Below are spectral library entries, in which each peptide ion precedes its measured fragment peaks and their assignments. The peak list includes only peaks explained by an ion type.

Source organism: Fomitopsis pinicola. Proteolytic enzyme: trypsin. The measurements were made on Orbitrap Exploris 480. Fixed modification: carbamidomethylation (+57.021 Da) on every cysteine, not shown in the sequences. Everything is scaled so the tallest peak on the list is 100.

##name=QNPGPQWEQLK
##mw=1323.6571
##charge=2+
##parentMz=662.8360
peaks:
1082.5599 (rel. 100.0) y9
541.7841 (rel. 92.0) y9^2
928.4887 (rel. 41.2) y7
226.0817 (rel. 33.5) b2-17
225.0981 (rel. 32.8) b2-18
985.5038 (rel. 32.6) y8
243.1087 (rel. 31.6) b2
147.1128 (rel. 26.4) y1
464.7490 (rel. 22.8) y7^2
703.3778 (rel. 22.7) y5
653.8356 (rel. 18.3) prec-18^2
517.2952 (rel. 14.7) y4
129.1024 (rel. 13.8) y1-18
323.1349 (rel. 13.1) b3-17
380.1929 (rel. 12.0) PGPQ internal
260.1969 (rel. 11.6) y2
130.0866 (rel. 10.1) y1-17
155.0814 (rel. 9.9) PG internal
226.1188 (rel. 9.6) PQ internal
388.2580 (rel. 9.1) y3
1047.4746 (rel. 8.4) b9-18
831.4412 (rel. 8.1) y6
215.1134 (rel. 7.6) a2
566.2750 (rel. 7.6) PGPQW internal
493.2601 (rel. 6.6) y8^2
814.4174 (rel. 5.7) y6-17
604.2859 (rel. 4.8) b6-18
379.1705 (rel. 4.5) b4-18
456.2392 (rel. 4.5) y7-17^2
159.0914 (rel. 4.5) Imm-W
919.4128 (rel. 4.4) b8-18
1064.5663 (rel. 4.1) y9-18
1065.5457 (rel. 3.7) y9-17
212.1027 (rel. 3.6) NP internal
198.1235 (rel. 3.5) PQ-28 internal
499.2834 (rel. 3.4) y4-18
ID confidence: 99%

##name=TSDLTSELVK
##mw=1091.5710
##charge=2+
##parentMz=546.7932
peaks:
161.0921 (rel. 100.0) a2
129.1025 (rel. 71.6) y1-18
189.0872 (rel. 57.7) b2
904.4971 (rel. 46.2) y8
147.1125 (rel. 42.9) y1
286.1018 (rel. 37.9) b3-18
676.3885 (rel. 36.4) y6
575.3367 (rel. 26.9) y5
304.1136 (rel. 26.5) b3
789.4619 (rel. 25.0) y7
ID confidence: 99%